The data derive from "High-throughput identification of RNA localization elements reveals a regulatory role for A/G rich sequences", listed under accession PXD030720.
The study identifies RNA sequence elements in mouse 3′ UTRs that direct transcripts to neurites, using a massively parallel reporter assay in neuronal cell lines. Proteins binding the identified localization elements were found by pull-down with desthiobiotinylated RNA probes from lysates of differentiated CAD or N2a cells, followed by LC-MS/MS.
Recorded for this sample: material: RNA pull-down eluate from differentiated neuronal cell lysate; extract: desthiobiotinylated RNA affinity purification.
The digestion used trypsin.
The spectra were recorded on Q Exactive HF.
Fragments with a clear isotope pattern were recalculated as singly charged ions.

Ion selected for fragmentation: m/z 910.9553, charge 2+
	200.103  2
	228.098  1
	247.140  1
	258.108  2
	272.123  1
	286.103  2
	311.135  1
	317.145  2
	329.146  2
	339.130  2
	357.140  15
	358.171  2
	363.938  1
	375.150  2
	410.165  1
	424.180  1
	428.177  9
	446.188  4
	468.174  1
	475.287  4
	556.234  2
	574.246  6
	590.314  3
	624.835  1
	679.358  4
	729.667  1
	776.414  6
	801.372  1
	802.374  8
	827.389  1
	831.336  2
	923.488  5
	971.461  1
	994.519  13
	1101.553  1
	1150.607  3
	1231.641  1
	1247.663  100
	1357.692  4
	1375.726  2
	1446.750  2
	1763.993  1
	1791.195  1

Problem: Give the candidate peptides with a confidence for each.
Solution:
- ESSAAQPGVAFSVDNTIK (prob. 99%)

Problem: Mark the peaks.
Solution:
* 475.287 = y4
* 590.314 = y5
* 776.414 = y7
* 923.488 = y8
* 994.519 = y9
* 1150.607 = y11
* 1247.663 = y12
* 1375.726 = y13
* 1446.750 = y14
* 375.150 = b4
* 446.188 = b5
* 574.246 = b6
* 827.389 = b9
* 679.358 = y13-H2O 2+
* 286.103 = b3-H2O
* 357.140 = b4-H2O
* 428.177 = b5-H2O
* 556.234 = b6-H2O
* 200.103 = int(AQ)
* 317.145 = int(SSAA)
* 329.146 = int(VDN)
* 358.171 = int(SAAQ)

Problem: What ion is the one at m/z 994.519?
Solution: You are looking at y9 at m/z 994.519, which corresponds to the last 9 residues (AFSVDNTIK), charge 1+.

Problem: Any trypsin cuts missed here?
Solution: There are none.

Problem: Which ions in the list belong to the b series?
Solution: b4, b5, b6 and b9.

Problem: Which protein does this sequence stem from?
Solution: Leucine-rich repeat protein SHOC-2 (Shoc2, O88520), residues 56 to 73.